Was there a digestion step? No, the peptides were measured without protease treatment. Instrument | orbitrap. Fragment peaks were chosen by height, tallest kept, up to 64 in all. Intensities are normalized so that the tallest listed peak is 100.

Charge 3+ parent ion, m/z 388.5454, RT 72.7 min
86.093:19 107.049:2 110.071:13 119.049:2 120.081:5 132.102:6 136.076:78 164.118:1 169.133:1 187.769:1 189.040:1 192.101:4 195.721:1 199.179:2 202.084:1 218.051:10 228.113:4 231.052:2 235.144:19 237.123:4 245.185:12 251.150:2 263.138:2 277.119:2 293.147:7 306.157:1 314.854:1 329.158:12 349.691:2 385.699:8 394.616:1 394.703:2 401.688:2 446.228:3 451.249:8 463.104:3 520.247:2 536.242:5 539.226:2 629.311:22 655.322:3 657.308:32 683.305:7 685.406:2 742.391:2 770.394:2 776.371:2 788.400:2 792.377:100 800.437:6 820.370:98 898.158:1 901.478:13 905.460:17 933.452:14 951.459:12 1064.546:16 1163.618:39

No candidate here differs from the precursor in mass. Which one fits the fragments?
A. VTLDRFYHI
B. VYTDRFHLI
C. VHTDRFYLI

B, namely VYTDRFHLI. The b and y ions that match come to 2 for A, 8 for B and 3 for C.

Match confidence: confident, 99%
Labelled peaks: y1 +I = 132.10, y2 +L = 245.19, y5 +RFH = 685.41, y6 +D = 800.44, y7 +T = 901.48, y7++ = 451.25, y8 +Y = 1064.55, b2 +VY = 263.14, a2 = 235.14, prec = 1163.62, int TDRF = 520.25, int YTDR = 536.24, Imm-H = 110.07, Imm-F = 120.08, Imm-Y = 136.08